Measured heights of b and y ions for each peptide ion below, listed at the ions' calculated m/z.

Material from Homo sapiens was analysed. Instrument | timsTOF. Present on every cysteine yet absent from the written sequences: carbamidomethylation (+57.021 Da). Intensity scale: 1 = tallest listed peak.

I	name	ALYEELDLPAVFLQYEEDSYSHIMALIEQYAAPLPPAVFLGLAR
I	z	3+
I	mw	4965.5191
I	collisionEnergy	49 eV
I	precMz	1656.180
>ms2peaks
1555.900|0.38 y15
1321.799|0.44 y13
846.520|1.00 y8
834.388|0.46 b7
719.361|0.89 b6
676.414|0.74 y6

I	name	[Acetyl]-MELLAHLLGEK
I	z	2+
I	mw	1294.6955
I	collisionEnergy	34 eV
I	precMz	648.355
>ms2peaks
1149.597|0.25 b10
1122.652|0.28 y10
993.609|0.77 y9
963.533|0.30 b8
880.525|0.31 y8
850.449|0.55 b7
767.441|0.77 y7
737.365|0.49 b6
696.404|1.00 y6
600.306|0.43 b5
559.345|0.61 y5
529.269|0.78 b4
446.261|0.89 y4
416.185|0.79 b3
333.177|0.89 y3
303.101|0.62 b2

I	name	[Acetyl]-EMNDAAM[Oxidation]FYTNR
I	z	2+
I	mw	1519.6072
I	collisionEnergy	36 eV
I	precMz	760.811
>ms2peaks
1349.561|0.14 y11
1218.521|0.39 y10
1104.478|0.52 y9
989.451|0.27 y8
968.349|0.31 b8
918.414|0.55 y7
847.377|0.55 y6
821.280|0.18 b7
700.341|1.00 y5
674.245|0.40 b6
603.208|0.27 b5
553.273|0.55 y4
532.171|0.41 b4
417.144|0.44 b3
390.210|0.59 y3
303.101|0.35 b2
289.162|0.28 y2

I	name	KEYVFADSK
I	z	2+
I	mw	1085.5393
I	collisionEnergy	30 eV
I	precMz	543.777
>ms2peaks
958.452|0.58 y8
940.441|0.22 b8
853.409|1.00 b7
829.409|0.33 y7
738.382|0.27 b6
667.345|0.43 b5
666.346|0.73 y6
567.277|0.60 y5
520.277|0.59 b4
421.208|0.37 b3
420.209|0.49 y4
349.172|0.52 y3
234.145|0.27 y2